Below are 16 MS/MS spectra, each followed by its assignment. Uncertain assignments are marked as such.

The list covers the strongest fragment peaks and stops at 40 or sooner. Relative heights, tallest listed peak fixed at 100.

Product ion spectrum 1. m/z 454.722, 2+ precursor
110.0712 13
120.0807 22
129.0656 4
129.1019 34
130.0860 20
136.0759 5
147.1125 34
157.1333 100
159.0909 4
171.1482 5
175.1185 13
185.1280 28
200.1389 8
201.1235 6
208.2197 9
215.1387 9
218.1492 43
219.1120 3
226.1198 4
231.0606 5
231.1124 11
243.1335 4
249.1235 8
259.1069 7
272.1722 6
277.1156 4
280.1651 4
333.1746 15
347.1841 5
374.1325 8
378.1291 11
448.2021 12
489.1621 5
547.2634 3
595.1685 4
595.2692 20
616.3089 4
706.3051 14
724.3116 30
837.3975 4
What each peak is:
| m/z | ion |
|---|---|
| 147.1125 | y(1) +K |
| 218.1492 | y(2) +A |
| 333.1746 | y(3) +D |
| 448.2021 | y(4) +D |
| 595.2692 | y(5) +F |
| 724.3116 | y(6) +E |
| 837.3975 | y(7) +L |
| 185.1280 | b(2) +AL |
| 129.1019 | y(1)-H2O |
| 130.0860 | y(1)-NH3 |
| 200.1389 | y(2)-H2O |
| 201.1235 | y(2)-NH3 |
| 706.3051 | y(6)-H2O |
| 157.1333 | a(2) |
| 215.1387 | int. LE-CO |
| 231.0606 | int. DD |
| 243.1335 | int. LE |
| 249.1235 | int. EF-CO |
| 259.1069 | int. EF-H2O |
| 277.1156 | int. EF |
| 378.1291 | int. FDD |
| 120.0807 | Imm-F |
Possible peptides: {"ALEFDDAK": "99%"}
Neutral mass: 907.429 Da

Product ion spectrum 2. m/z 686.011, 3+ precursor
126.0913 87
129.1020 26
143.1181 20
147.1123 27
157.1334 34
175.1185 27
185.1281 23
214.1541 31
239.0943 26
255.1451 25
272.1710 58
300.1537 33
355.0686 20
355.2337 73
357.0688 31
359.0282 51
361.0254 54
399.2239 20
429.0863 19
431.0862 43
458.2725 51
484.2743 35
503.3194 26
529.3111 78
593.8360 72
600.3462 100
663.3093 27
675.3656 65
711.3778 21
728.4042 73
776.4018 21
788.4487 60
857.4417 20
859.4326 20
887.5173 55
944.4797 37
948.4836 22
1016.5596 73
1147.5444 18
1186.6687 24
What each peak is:
| m/z | ion |
|---|---|
| 175.1185 | y(1) +R |
| 272.1710 | y(2) +P |
| 458.2725 | y(4) +SV |
| 529.3111 | y(5) +A |
| 600.3462 | y(6) +A |
| 728.4042 | y(7) +Q |
| 857.4417 | y(8) +E |
| 944.4797 | y(9) +S |
| 255.1451 | y(2)-NH3 |
| 711.3778 | y(7)-NH3 |
| 663.3093 | b(6)-NH3 |
| 948.4836 | b(9)-NH3 |
| 214.1541 | a(2) |
Possible peptides: {"QITAHELTAM(ox)SEQAASVPR": "90%"}
Neutral mass: 2055.011 Da

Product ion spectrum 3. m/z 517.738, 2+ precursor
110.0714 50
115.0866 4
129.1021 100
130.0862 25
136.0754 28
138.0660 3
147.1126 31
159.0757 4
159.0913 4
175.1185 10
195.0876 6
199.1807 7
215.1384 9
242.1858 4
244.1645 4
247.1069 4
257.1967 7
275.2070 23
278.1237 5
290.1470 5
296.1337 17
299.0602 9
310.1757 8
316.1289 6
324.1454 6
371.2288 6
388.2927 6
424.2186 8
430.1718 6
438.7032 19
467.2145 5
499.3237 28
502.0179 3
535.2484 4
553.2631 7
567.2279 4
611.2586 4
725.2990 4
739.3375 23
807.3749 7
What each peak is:
| m/z | ion |
|---|---|
| 147.1126 | y(1) +K |
| 310.1757 | y(2) +Y |
| 424.2186 | y(3) +N |
| 553.2631 | y(4) +E |
| 739.3375 | y(5) +W |
| 438.7032 | y(6)²⁺ +H |
| 467.2145 | y(7)²⁺ +G |
| 159.0757 | b(2) +TG |
| 296.1337 | b(3) +H |
| 611.2586 | b(5) +WE |
| 725.2990 | b(6) +N |
| 129.1021 | y(1)-H2O |
| 130.0862 | y(1)-NH3 |
| 535.2484 | y(4)-H2O |
| 278.1237 | b(3)-H2O |
| 195.0876 | int. GH |
| 316.1289 | int. WE |
| 324.1454 | int. HW |
| 430.1718 | int. WEN |
| 567.2279 | int. HWEN |
| 110.0714 | Imm-H |
| 136.0754 | Imm-Y |
| 159.0913 | Imm-W |
Possible peptides: {"TGHWENYK": "99%"}
Neutral mass: 1033.461 Da

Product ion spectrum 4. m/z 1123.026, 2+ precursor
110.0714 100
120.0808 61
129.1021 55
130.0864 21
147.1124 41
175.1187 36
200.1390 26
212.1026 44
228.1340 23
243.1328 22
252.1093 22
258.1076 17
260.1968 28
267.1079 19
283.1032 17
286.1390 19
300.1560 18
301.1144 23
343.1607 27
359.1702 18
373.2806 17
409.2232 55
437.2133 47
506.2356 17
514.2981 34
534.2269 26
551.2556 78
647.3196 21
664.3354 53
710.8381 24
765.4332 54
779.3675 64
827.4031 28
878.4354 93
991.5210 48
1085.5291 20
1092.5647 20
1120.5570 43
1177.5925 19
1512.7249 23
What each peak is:
| m/z | ion |
|---|---|
| 175.1187 | y(1) +R |
| 827.4031 | y(7) |
| 1512.7249 | y(13) |
| 120.0808 | Imm-F |
Possible peptides: {"AM(ox)TNDAIDDQTLLSFFEAAR": "60%", "KWNSGAC(cam)C(cam)GPGFPSWHRLK": "5%"}
Neutral mass: 2244.037 Da

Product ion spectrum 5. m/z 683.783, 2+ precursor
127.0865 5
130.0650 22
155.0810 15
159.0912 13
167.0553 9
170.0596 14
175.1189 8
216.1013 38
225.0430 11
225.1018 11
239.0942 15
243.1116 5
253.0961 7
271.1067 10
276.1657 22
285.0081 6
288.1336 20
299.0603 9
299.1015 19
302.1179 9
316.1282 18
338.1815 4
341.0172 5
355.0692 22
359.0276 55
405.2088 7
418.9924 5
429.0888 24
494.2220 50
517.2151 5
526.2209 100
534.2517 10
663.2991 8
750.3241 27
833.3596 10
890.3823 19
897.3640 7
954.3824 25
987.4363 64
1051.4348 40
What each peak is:
| m/z | ion |
|---|---|
| 175.1189 | y(1) +R |
| 276.1657 | y(2) +T |
| 405.2088 | y(3) +E |
| 534.2517 | y(4) +E |
| 663.2991 | y(5) +E |
| 750.3241 | y(6) +S |
| 897.3640 | y(7) +M(ox) |
| 954.3824 | y(8) +G |
| 1051.4348 | y(9) +P |
| 526.2209 | y(9)²⁺ |
| 316.1282 | b(2) +WE |
| 833.3596 | y(7)-CH4SO |
| 890.3823 | y(8)-CH4SO |
| 987.4363 | y(9)-CH4SO |
| 494.2220 | y(9)-CH4SO²⁺ |
| 288.1336 | a(2) |
| 127.0865 | int. PG-CO |
| 155.0810 | int. PG |
| 302.1179 | int. PGM(ox) |
| 159.0912 | Imm-W |
Possible peptides: {"WEPGM(ox)SEEETR": "99%"}
Neutral mass: 1365.551 Da

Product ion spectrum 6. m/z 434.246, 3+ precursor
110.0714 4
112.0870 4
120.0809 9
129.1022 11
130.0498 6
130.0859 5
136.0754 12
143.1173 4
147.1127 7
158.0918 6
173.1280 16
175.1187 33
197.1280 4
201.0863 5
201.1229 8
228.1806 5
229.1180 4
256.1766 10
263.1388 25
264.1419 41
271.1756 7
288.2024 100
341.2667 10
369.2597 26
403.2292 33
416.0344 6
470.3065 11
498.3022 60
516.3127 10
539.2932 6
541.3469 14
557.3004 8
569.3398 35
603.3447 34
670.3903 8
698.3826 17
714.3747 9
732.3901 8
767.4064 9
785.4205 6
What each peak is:
| m/z | ion |
|---|---|
| 175.1187 | y(1) +R |
| 288.2024 | y(2) +L |
| 403.2292 | y(3) +D |
| 516.3127 | y(4) +L |
| 603.3447 | y(5) +S |
| 732.3901 | y(6) +E |
| 256.1766 | b(2) +RV |
| 369.2597 | b(3) +I |
| 498.3022 | b(4) +E |
| 569.3398 | b(5) +A |
| 698.3826 | b(6) +E |
| 785.4205 | b(7) +S |
| 158.0918 | y(1)-NH3 |
| 271.1756 | y(2)-NH3 |
| 714.3747 | y(6)-H2O |
| 120.0809 | b(2)-NH3²⁺ |
| 767.4064 | b(7)-H2O |
| 228.1806 | a(2) |
| 341.2667 | a(3) |
| 470.3065 | a(4) |
| 541.3469 | a(5) |
| 670.3903 | a(6) |
| 173.1280 | int. SL-CO |
| 201.0863 | int. EA |
| 201.1229 | int. SL |
| 229.1180 | int. LD |
| 112.0870 | Imm-R-NH3 |
Possible peptides: {"RVIEAESLDLR": "99%"}
Neutral mass: 1299.716 Da

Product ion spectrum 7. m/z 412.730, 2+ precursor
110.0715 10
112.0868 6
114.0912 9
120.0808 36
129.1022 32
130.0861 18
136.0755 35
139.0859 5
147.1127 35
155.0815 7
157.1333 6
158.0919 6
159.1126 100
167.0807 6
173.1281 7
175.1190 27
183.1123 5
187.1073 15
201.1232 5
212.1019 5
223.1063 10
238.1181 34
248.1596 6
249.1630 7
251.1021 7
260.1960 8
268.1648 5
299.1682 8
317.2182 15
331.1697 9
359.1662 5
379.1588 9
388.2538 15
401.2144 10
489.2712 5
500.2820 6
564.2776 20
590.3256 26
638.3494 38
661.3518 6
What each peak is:
| m/z | ion |
|---|---|
| 147.1127 | y(1) +K |
| 260.1960 | y(2) +L |
| 317.2182 | y(3) +G |
| 388.2538 | y(4) +A |
| 638.3494 | y(6) +SY |
| 187.1073 | b(2) +SV |
| 129.1022 | y(1)-H2O |
| 130.0861 | y(1)-NH3 |
| 159.1126 | a(2) |
| 223.1063 | int. SY-CO |
| 251.1021 | int. SY |
| 379.1588 | int. SYAG |
| 136.0755 | Imm-Y |
Possible peptides: {"SVSYAGLK": "99%"}
Neutral mass: 823.445 Da

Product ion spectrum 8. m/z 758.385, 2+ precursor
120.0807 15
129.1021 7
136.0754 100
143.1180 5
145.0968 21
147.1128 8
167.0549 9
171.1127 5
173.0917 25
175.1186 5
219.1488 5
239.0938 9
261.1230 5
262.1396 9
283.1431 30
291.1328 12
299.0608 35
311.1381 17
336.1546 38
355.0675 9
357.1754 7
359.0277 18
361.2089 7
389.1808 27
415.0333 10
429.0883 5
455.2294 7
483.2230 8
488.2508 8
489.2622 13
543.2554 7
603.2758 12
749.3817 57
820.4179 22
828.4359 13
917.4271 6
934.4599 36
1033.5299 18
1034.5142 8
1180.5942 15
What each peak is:
| m/z | ion |
|---|---|
| 147.1128 | y(1) +K |
| 262.1396 | y(2) +D |
| 361.2089 | y(3) +V |
| 489.2622 | y(4) +Q |
| 749.3817 | y(6) +PY |
| 820.4179 | y(7) +A |
| 934.4599 | y(8) +N |
| 1033.5299 | y(9) +V |
| 1180.5942 | y(10) +F |
| 173.0917 | b(2) +TA |
| 336.1546 | b(3) +Y |
| 483.2230 | b(4) +F |
| 129.1021 | y(1)-H2O |
| 917.4271 | y(8)-NH3 |
| 145.0968 | a(2) |
| 455.2294 | a(4) |
| 261.1230 | int. PY |
| 283.1431 | int. YF-CO |
| 311.1381 | int. YF |
| 389.1808 | int. PYQ |
| 488.2508 | int. PYQV |
| 603.2758 | int. PYQVD |
| 120.0807 | Imm-F |
| 136.0754 | Imm-Y |
Possible peptides: {"TAYFVNAPYQVDK": "90%"}
Neutral mass: 1514.755 Da

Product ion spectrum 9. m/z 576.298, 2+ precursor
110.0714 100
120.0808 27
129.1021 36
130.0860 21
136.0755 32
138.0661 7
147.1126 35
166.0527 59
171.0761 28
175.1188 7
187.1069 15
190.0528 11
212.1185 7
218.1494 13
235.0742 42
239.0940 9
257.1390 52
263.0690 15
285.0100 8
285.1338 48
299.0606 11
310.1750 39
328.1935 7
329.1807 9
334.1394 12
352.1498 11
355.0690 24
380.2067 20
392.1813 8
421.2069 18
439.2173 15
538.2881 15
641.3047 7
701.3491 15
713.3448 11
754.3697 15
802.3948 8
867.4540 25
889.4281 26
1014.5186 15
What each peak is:
| m/z | ion |
|---|---|
| 147.1126 | y(1) +K |
| 218.1494 | y(2) +A |
| 754.3697 | y(7) |
| 867.4540 | y(8) +L |
| 1014.5186 | y(9) +F |
| 285.1338 | b(2) +HF |
| 129.1021 | y(1)-H2O |
| 130.0860 | y(1)-NH3 |
| 329.1807 | y(3)-NH3 |
| 380.2067 | b(3)-H2O |
| 641.3047 | b(6)-H2O |
| 257.1390 | a(2) |
| 110.0714 | Imm-H |
| 120.0808 | Imm-F |
Possible peptides: {"HFLSSSFQAK": "99%"}
Neutral mass: 1150.581 Da

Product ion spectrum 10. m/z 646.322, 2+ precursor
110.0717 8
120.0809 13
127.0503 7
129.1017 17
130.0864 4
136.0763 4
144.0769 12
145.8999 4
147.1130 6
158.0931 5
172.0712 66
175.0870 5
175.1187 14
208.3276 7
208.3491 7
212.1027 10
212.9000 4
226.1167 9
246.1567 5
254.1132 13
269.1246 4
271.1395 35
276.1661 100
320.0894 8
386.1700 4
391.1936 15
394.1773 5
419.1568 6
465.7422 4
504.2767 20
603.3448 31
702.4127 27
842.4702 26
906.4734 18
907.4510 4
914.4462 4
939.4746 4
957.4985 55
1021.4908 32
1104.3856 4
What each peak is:
| m/z | ion |
|---|---|
| 175.1187 | y(1) +R |
| 276.1661 | y(2) +T |
| 391.1936 | y(3) +D |
| 504.2767 | y(4) +I |
| 603.3448 | y(5) +V |
| 702.4127 | y(6) +V |
| 906.4734 | y(8) +GM(ox) |
| 1021.4908 | y(9) +D |
| 172.0712 | b(2) +NG |
| 271.1395 | b(3) +V |
| 386.1700 | b(4) +D |
| 158.0931 | y(1)-NH3 |
| 842.4702 | y(8)-CH4SO |
| 957.4985 | y(9)-CH4SO |
| 254.1132 | b(3)-NH3 |
| 144.0769 | a(2) |
| 320.0894 | int. DGM(ox) |
| 419.1568 | int. VDGM(ox) |
Possible peptides: {"NGVDGM(ox)VVIDTR": "99%"}
Neutral mass: 1290.629 Da

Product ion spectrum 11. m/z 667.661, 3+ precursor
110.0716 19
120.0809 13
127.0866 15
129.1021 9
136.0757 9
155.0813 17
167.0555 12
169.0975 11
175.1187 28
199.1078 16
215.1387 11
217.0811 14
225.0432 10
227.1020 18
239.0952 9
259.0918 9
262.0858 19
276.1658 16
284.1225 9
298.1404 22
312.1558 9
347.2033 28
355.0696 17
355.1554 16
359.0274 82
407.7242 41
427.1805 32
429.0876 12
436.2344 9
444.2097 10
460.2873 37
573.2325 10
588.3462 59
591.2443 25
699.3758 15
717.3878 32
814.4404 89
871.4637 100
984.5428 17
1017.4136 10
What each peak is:
| m/z | ion |
|---|---|
| 175.1187 | y(1) +R |
| 276.1658 | y(2) +T |
| 347.2033 | y(3) +A |
| 460.2873 | y(4) +L |
| 588.3462 | y(5) +Q |
| 717.3878 | y(6) +E |
| 814.4404 | y(7) +P |
| 407.7242 | y(7)²⁺ |
| 871.4637 | y(8) +G |
| 436.2344 | y(8)²⁺ |
| 984.5428 | y(9) +L |
| 217.0811 | b(2) +DT |
| 444.2097 | b(4) +IN |
| 591.2443 | b(5) +M(ox) |
| 1017.4136 | b(9) |
| 699.3758 | y(6)-H2O |
| 312.1558 | b(3)-H2O |
| 427.1805 | b(4)-NH3 |
| 573.2325 | b(5)-H2O |
| 127.0866 | int. GP-CO |
| 155.0813 | int. GP |
| 169.0975 | int. PA |
| 199.1078 | int. PE-CO |
| 215.1387 | int. TI |
| 227.1020 | int. PE |
| 259.0918 | int. EE |
| 262.0858 | int. NM(ox) |
| 284.1225 | int. GPE |
| 298.1404 | int. PAE |
Possible peptides: {"DTINM(ox)PAEELGPEQLATR": "99%"}
Neutral mass: 1999.961 Da

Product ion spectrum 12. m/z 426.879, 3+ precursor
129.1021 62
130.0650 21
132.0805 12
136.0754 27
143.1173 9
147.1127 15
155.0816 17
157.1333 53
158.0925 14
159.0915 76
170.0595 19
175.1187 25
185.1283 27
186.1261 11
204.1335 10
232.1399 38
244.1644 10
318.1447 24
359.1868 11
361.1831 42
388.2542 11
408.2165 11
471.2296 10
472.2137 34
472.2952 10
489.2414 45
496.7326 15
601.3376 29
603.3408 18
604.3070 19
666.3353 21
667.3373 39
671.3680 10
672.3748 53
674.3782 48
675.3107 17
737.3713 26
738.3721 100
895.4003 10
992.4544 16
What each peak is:
| m/z | ion |
|---|---|
| 175.1187 | y(1) +R |
| 232.1399 | y(2) +G |
| 361.1831 | y(3) +E |
| 489.2414 | y(4) +Q |
| 895.4003 | y(7) +GYW |
| 992.4544 | y(8) +P |
| 496.7326 | y(8)²⁺ |
| 604.3070 | b(6) |
| 158.0925 | y(1)-NH3 |
| 471.2296 | y(4)-H2O |
| 472.2137 | y(4)-NH3 |
| 318.1447 | int. PGY |
| 136.0754 | Imm-Y |
| 159.0915 | Imm-W |
Possible peptides: {"TGKPGYWQEGR": "99%"}
Neutral mass: 1277.615 Da

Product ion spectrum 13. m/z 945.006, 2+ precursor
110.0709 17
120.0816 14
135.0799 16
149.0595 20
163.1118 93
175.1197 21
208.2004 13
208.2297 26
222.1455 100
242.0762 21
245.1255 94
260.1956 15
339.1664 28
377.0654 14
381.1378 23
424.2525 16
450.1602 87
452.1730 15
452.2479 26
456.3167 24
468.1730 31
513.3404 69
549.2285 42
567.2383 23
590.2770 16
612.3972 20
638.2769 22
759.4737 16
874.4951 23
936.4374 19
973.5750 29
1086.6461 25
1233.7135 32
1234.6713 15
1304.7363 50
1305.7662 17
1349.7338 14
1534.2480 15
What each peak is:
| m/z | ion |
|---|---|
| 260.1956 | y(2) +LK |
| 456.3167 | y(4) +PV |
| 513.3404 | y(5) +G |
| 612.3972 | y(6) +V |
| 759.4737 | y(7) +F |
| 874.4951 | y(8) +D |
| 973.5750 | y(9) +V |
| 1086.6461 | y(10) +L |
| 1233.7135 | y(11) +F |
| 1304.7363 | y(12) +A |
| 381.1378 | b(4)-H2O |
| 468.1730 | b(5)-H2O |
| 567.2383 | b(6)-H2O |
| 638.2769 | b(7)-H2O |
| 120.0816 | Imm-F |
Possible peptides: {"EPDGSVAFLVDFVGPVLK": "99%"}
Neutral mass: 1887.997 Da

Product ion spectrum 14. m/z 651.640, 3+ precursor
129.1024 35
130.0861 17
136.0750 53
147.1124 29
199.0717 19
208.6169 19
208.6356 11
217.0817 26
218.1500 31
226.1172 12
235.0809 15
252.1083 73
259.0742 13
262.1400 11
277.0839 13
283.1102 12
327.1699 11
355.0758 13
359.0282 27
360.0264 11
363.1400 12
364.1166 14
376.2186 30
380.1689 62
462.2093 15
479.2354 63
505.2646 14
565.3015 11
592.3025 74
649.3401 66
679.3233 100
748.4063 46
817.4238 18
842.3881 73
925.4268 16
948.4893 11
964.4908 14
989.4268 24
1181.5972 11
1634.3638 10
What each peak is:
| m/z | ion |
|---|---|
| 147.1124 | y(1) +K |
| 218.1500 | y(2) +A |
| 376.2186 | y(4) +SA |
| 505.2646 | y(5) +E |
| 679.3233 | y(7) +SS |
| 842.3881 | y(8) +Y |
| 989.4268 | y(9) +M(ox) |
| 252.1083 | b(2) +NH |
| 380.1689 | b(3) +Q |
| 479.2354 | b(4) +V |
| 649.3401 | b(6) +IG |
| 748.4063 | b(7) +V |
| 964.4908 | b(9) +SE |
| 129.1024 | y(1)-H2O |
| 130.0861 | y(1)-NH3 |
| 925.4268 | y(9)-CH4SO |
| 235.0809 | b(2)-NH3 |
| 363.1400 | b(3)-NH3 |
| 462.2093 | b(4)-NH3 |
| 817.4238 | b(8)-H2O |
| 199.0717 | int. SE-H2O |
| 217.0817 | int. SE |
| 259.0742 | int. EM(ox)-H2O |
| 277.0839 | int. EM(ox) |
| 364.1166 | int. SEM(ox) |
| 136.0750 | Imm-Y |
Possible peptides: {"NHQVIGVSEM(ox)YSSESAAK": "99%"}
Neutral mass: 1951.898 Da

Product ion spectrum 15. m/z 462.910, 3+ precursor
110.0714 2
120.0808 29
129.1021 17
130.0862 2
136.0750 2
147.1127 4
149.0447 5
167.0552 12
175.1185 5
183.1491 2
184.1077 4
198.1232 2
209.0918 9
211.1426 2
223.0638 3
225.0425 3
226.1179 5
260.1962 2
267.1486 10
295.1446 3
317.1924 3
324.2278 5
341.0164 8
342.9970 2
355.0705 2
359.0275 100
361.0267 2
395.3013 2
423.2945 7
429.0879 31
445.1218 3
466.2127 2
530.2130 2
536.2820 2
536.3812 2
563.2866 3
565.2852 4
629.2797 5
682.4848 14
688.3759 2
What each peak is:
| m/z | ion |
|---|---|
| 175.1185 | y(1) +R |
| 317.1924 | y(3) +AA |
| 466.2127 | b(4) |
| 629.2797 | b(5) +Y |
| 110.0714 | Imm-H |
| 136.0750 | Imm-Y |
Possible peptides: {"AEHQYLNTLAAR": "90%"}
Neutral mass: 1385.708 Da

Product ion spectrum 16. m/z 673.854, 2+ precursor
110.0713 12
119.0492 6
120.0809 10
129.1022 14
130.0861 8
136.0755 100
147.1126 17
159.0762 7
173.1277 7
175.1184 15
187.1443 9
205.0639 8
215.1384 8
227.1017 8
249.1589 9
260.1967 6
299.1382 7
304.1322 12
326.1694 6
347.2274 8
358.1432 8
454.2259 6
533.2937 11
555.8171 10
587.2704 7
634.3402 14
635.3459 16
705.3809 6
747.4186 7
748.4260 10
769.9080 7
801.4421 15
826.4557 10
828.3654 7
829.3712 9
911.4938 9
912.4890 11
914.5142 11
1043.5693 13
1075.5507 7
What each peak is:
| m/z | ion |
|---|---|
| 175.1184 | y(1) +R |
| 801.4421 | y(7) |
| 1043.5693 | y(9) +EL |
| 205.0639 | b(2) +M(ox)G |
| 304.1322 | b(3) +V |
Possible peptides: {"M(ox)GVELAEELLAR": "90%"}
Neutral mass: 1345.693 Da

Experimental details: The digestion used trypsin. Acquired on Q Exactive with HCD.